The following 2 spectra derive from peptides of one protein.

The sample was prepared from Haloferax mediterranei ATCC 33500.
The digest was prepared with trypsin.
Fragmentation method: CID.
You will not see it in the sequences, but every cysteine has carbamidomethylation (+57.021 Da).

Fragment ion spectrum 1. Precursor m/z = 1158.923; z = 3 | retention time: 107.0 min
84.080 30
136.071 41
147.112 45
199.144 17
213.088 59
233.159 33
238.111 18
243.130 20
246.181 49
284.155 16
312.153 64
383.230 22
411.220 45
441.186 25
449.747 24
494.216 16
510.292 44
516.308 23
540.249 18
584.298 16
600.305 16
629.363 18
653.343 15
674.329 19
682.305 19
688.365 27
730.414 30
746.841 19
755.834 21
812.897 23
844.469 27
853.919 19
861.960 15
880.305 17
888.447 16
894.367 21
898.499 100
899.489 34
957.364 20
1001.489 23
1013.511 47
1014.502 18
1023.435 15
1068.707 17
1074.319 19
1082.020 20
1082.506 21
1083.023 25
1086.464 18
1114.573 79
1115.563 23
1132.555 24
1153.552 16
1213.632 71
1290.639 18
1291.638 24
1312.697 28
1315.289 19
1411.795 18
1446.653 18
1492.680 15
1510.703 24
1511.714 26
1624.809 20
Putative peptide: FIPGTLTNPDYAGYIEPDVVVVTDPIGDAQAVK
Posterior probability: 99%
Identified fragments: y9 (898.499) | y11 (1114.573) | y12 (1213.632) | int(PDV) (312.153) | y2 (246.181) | y10 (1013.511) | int(PDVV) (411.220) | y1 (147.112) | int(PDVVV) (510.292) | b7 (730.414) | immonium K-NH3 (84.080) | y13 (1312.697) | b8 (844.469) | y7 (688.365) | b14 isotope (1511.714) | b14 (1510.703) | b12 isotope (1291.638) | y9 2+ (449.747) | y5 (516.308) | b6 (629.363) | b12 (1290.639) | y14 (1411.795) | int(PGTLTN) (584.298) | y17 2+ (861.960)

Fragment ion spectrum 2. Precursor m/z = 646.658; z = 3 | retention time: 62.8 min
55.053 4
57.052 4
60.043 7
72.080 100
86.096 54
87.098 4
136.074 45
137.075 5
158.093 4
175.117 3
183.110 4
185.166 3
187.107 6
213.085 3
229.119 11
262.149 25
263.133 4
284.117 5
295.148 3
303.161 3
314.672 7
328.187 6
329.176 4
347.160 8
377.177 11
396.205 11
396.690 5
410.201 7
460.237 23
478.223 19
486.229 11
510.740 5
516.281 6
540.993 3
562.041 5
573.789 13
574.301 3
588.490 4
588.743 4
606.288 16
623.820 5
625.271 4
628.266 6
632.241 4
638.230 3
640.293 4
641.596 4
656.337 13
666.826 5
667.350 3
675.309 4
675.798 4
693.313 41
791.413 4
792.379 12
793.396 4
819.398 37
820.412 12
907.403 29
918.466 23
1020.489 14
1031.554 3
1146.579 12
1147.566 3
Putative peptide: VRDDGLYVLDVSQTDSR
Posterior probability: 99%
Identified fragments: immonium V (72.080) | immonium L/I (86.096) | immonium Y (136.074) | y6 (693.313) | b7 (819.398) | y8 (907.403) | y2 (262.149) | b8 (918.466) | y4 (478.223) | y5 (606.288) | y9 (1020.489) | b6 (656.337) | b10 2+ (573.789) | y7 (792.379) | b10 (1146.579) | int(LD) (229.119) | b4 (486.229) | y3 (377.177) | y6 2+ (347.160) | immonium S (60.043) | b7 2+ (410.201) | b9 2+ (516.281) | int(VLD) (328.187) | int(VS) (187.107) | y7 2+ (396.690) | immonium L/I isotope (87.098) | y6-H2O (675.309) | y1-NH3 (158.093) | y1 (175.117) | b9 (1031.554)

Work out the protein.
Small ribosomal subunit protein uS2 (rps2P, I3R899).

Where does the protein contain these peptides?
VRDDGLYVLDVSQTDSR (102-118), FIPGTLTNPDYAGYIEPDVVVVTDPIGDAQAVK (163-195).

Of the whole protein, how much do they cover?
Of the 261 residues in the protein, the peptides cover 50, or 19%.